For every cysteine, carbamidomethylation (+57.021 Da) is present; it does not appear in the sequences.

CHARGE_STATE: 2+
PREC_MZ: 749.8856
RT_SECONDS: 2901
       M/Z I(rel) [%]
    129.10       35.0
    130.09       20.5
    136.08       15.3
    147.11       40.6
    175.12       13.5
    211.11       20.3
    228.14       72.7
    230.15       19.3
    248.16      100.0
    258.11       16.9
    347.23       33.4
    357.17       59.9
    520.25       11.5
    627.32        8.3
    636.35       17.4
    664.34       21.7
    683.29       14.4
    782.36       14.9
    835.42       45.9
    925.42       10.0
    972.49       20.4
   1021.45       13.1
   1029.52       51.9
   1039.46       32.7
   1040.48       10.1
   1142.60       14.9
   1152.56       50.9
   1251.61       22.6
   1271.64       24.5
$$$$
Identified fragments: y1 +K = 147.11, y2 +T = 248.16, y3 +V = 347.23, y8 = 835.42, y9 +H = 972.49, y10 +G = 1029.52, y11 +L = 1142.60, y12 +E = 1271.64, b2 +VQ = 228.14, b3 +E = 357.17, b6 +LGH = 664.34, b10 = 1039.46, b10++ = 520.25, b11 +L = 1152.56, b12 +V = 1251.61, y1-H2O = 129.10, y1-NH3 = 130.09, y2-H2O = 230.15, y12-H2O++ = 627.32, b2-NH3 = 211.11, b10-H2O = 1021.45, a6 = 636.35, internal QE = 258.11
What it could be: {"VQELGHGCSALVTK": "99%"}
Modified residues: only the fixed ones
Molecular formula: C63H107N19O21S
Precursor mass error: -2.9 ppm
Intensity explained: 91%
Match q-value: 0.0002
Stretches of unproven order: V1-Q2, G7-A10

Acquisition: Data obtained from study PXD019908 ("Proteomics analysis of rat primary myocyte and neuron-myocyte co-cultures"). Organism(s): Rattus norvegicus. The study asks how sympathetic neurons affect cardiomyocyte network dynamics and conduction, using neonatal rat cardiomyocyte monocultures and sympathetic stellate neuron–cardiomyocyte co-cultures. Label-free proteomics compared co-cultures with myocyte monocultures. Only the co-culture runs are in this set. Sample details: material: neonatal cardiomyocyte and sympathetic neuron co-culture cells; treatment: co-culture with sympathetic stellate neurons. Proteins were subjected to digestion with trypsin. MS used: Q Exactive.